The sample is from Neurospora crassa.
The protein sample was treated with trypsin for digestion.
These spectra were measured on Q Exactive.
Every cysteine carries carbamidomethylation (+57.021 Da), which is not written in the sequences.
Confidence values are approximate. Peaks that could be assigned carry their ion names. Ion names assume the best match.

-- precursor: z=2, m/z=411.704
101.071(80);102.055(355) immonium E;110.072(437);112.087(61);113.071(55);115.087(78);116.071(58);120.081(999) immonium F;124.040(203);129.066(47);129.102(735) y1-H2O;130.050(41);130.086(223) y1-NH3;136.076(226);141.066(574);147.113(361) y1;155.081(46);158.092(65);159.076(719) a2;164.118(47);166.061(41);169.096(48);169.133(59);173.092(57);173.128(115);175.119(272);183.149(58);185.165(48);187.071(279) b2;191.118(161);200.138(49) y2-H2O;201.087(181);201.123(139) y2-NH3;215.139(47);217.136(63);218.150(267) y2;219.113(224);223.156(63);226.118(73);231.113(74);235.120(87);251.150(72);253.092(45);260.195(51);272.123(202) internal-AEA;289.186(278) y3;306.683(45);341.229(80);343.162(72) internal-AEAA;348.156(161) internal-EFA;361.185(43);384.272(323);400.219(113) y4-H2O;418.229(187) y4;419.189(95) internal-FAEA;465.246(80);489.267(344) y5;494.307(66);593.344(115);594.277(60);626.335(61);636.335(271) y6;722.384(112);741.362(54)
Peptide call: GEFAEAAK
Reliability: 0.99
Runners-up: none in contention
Formula: C36H55N9O13
Theoretical neutral mass: 821.3919 Da
Bond coverage: 6 of 7
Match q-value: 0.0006
Protein match: Mitochondrial import receptor subunit tom70 (tom70, P23231)
Position in protein: 422-429
Organism: Neurospora crassa